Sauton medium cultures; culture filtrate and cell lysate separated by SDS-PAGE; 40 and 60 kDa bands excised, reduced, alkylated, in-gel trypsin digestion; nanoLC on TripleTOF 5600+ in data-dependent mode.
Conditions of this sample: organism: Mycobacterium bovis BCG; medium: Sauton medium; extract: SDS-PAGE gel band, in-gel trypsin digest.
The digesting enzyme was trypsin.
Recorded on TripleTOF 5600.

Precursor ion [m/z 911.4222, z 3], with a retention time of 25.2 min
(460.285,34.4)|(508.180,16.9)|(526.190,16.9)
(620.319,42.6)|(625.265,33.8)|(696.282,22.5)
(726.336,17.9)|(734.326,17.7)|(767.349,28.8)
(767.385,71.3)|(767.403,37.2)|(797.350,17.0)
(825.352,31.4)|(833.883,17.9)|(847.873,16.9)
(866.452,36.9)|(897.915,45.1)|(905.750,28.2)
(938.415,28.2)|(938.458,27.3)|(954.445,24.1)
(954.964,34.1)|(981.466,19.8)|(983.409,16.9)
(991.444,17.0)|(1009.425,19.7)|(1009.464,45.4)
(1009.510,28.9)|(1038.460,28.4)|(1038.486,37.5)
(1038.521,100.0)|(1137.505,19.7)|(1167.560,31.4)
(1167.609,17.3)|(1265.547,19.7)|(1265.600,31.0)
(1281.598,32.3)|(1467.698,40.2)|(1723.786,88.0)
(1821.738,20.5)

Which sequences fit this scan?
1. GYASM(ox)VAELAGAQWNEGDVFC(cam)SVVR	secure

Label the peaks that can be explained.
y4 (460.285), y5 (620.319), y6 (767.385), y7 (866.452), y8 (981.466), y9 (1038.521), y10 (1167.560), y11 (1281.598), y12 (1467.698), y12++ (734.326), y14++ (833.883), y15 (1723.786), y16++ (897.915), y17++ (954.445), b5 (526.190), b6 (625.265), b7 (696.282), b8 (825.352), b9 (938.415), b10 (1009.464), b12 (1137.505), b13 (1265.600), b5-H2O (508.180), b10-H2O (991.444), a8 (797.350), parent-NH3+++ (905.750)